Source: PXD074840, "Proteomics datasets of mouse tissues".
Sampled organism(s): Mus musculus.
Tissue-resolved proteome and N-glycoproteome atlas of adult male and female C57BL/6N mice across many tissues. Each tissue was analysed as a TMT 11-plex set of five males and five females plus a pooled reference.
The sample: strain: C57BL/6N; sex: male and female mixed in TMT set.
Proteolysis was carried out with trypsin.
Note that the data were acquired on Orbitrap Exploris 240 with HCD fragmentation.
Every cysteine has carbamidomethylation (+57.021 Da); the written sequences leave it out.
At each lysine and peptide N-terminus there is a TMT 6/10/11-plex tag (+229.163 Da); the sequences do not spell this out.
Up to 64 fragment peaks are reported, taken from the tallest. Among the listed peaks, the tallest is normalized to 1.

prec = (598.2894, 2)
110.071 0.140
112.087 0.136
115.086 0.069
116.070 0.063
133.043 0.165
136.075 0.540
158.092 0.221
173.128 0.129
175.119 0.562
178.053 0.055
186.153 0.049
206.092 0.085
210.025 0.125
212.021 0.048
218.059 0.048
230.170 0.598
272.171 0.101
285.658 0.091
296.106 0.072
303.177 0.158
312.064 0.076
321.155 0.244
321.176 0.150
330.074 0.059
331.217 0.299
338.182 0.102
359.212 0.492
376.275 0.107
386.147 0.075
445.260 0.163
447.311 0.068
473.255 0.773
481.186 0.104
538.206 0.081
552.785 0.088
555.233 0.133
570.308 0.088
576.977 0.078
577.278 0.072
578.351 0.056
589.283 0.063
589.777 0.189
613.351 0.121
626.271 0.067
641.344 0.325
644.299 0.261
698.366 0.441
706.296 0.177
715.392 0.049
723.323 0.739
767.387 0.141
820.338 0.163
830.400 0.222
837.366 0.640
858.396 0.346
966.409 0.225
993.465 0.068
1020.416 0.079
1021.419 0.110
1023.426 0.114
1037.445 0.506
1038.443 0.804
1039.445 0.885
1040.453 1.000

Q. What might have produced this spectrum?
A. ENPAGCYR
Confidence: 99%
Alternative assignments: none in contention

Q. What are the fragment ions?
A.
m/z 175.119: y1 +R
m/z 338.182: y2 +Y
m/z 555.233: y4 +GC
m/z 626.271: y5 +A
m/z 723.323: y6 +P
m/z 837.366: y7 +N
m/z 359.212: b1 +E
m/z 473.255: b2 +N
m/z 570.308: b3 +P
m/z 641.344: b4 +A
m/z 698.366: b5 +G
m/z 858.396: b6 +C
m/z 158.092: y1-NH3
m/z 321.155: y2-NH3
m/z 481.186: y3-NH3
m/z 538.206: y4-NH3
m/z 706.296: y6-NH3
m/z 820.338: y7-NH3
m/z 331.217: a1
m/z 445.260: a2
m/z 613.351: a4
m/z 830.400: a6
m/z 589.283: precursor-H2O²⁺
m/z 589.777: precursor-NH3²⁺
m/z 218.059: internal-GC
m/z 386.147: internal-PAGC
m/z 112.087: immonium R-NH3
m/z 133.043: immonium C(cam)
m/z 136.075: immonium Y
m/z 230.170: whole tag